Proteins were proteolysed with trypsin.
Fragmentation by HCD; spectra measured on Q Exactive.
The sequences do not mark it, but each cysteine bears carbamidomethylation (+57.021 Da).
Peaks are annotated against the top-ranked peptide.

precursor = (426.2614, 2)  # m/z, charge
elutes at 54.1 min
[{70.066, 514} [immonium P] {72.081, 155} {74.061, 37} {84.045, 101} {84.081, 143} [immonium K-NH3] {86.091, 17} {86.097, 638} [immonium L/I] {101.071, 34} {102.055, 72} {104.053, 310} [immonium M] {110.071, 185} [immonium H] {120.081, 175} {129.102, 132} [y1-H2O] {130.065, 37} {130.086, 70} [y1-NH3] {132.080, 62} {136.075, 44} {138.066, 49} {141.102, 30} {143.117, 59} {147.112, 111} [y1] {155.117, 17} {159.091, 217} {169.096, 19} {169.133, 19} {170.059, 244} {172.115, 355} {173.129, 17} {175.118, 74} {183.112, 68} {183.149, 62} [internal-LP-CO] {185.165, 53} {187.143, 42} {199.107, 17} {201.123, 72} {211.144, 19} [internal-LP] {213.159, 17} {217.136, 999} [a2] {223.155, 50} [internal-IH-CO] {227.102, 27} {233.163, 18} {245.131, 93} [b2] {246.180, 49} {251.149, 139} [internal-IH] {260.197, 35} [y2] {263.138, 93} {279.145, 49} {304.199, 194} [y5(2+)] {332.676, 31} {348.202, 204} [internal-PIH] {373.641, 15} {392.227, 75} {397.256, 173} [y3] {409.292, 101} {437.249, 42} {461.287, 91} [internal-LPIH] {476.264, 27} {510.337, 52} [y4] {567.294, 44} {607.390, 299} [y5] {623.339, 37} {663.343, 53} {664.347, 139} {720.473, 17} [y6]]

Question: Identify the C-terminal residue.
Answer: Lysine, i.e. K.

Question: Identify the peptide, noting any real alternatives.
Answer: MLPIHIK
Est. probability: 99%
Other possibilities: -